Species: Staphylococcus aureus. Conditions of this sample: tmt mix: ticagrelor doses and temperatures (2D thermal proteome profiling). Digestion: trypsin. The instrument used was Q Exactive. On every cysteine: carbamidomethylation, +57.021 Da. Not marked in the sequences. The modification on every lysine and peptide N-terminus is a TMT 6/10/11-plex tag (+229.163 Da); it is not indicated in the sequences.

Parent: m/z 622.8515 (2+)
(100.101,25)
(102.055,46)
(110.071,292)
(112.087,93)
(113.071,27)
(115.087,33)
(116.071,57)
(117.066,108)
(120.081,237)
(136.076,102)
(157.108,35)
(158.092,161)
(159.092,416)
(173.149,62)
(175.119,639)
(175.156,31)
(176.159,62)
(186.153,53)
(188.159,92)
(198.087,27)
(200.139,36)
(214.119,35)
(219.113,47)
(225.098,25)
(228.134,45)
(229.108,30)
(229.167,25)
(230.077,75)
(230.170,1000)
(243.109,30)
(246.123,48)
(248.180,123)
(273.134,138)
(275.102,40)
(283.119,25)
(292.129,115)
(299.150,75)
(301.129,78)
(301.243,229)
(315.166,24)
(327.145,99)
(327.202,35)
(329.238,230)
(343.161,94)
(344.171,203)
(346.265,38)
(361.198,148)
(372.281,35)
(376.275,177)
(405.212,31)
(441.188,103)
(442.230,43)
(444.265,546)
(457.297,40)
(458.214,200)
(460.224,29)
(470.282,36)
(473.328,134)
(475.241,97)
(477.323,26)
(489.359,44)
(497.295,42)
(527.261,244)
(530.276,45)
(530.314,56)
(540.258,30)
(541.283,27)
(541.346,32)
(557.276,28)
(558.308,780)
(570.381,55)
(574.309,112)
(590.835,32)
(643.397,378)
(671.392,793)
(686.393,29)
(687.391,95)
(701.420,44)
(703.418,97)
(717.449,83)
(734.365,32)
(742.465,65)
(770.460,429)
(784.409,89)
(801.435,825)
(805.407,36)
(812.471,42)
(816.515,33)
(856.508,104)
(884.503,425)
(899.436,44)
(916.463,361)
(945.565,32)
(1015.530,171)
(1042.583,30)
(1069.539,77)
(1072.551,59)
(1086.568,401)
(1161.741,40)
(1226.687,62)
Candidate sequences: {"VDNIVNWR": "almost certain"}
Formula: C53[13C]4H90N15[15N]O15; Calculated monoisotopic mass: 1243.6876 Da; Precursor mass error: +0.7 ppm; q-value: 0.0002; Observed mass: 1243.688 Da; Residues whose order the peaks leave open: none
Identified fragments:
ion	m/z
R-NH3 immonium	112.09
y1-H2O	157.11
y1-NH3	158.09
W immonium	159.09
y1	175.12
int NI-CO	200.14
int VN	214.12
int NI	228.13
int DN	230.08
whole tag	230.17
int NW-CO	273.13
int NW	301.13
a1	301.24
int NIV	327.20
b1	329.24
int DNI	343.16
y2-NH3	344.17
y2	361.20
int DNIV	442.23
b2	444.27
y3-NH3	458.21
y3	475.24
a3	530.31
b3-NH3	541.28
b3	558.31
y4	574.31
a4	643.40
b4	671.39
y5	687.39
a5	742.47
b5	770.46
y6-NH3	784.41
y6	801.44
a6	856.51
b6	884.50
y7-NH3	899.44
y7	916.46